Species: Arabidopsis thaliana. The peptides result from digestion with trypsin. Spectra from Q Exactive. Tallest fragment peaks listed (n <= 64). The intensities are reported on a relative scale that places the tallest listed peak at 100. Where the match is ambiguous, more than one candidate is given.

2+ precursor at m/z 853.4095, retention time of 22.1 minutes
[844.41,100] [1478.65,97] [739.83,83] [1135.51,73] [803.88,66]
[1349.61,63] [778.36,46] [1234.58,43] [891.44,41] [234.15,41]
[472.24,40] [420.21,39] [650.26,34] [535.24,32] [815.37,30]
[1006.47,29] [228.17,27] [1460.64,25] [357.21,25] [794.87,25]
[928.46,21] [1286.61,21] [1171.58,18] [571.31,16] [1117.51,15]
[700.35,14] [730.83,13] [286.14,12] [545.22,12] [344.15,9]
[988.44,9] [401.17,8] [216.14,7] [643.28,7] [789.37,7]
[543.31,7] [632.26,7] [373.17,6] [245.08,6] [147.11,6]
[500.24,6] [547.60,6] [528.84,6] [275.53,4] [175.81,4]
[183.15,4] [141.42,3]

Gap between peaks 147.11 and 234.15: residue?
The spacing of 87.04 matches serine (S), whose residue mass is 87.03.

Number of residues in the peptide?
A total of 15 residues.

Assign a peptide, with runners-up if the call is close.
VKEDVEDIKDDGESK [99%]

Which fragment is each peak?
precursor-H2O++ = 844.41 | y13+ = 1478.65 | y13++ = 739.83 | y10+ = 1135.51 | y14++ = 803.88 | y12+ = 1349.61 | y7+ = 778.36 | y11+ = 1234.58 | y8+ = 891.44 | y2+ = 234.15 | b4+ = 472.24 | y4+ = 420.21 | y6+ = 650.26 | y5+ = 535.24 | b7+ = 815.37 | y9+ = 1006.47 | b2+ = 228.17 | y13-H2O+ = 1460.64 | b3+ = 357.21 | y14-H2O++ = 794.87 | b8+ = 928.46 | b11+ = 1286.61 | b10+ = 1171.58 | b5+ = 571.31 | y10-H2O+ = 1117.51 | b6+ = 700.35 | y13-H2O++ = 730.83 | internal EDV = 344.15 | y2-H2O+ = 216.14 | a5+ = 543.31 | y6-H2O+ = 632.26 | internal KED = 373.17 | internal ED = 245.08 | y1+ = 147.11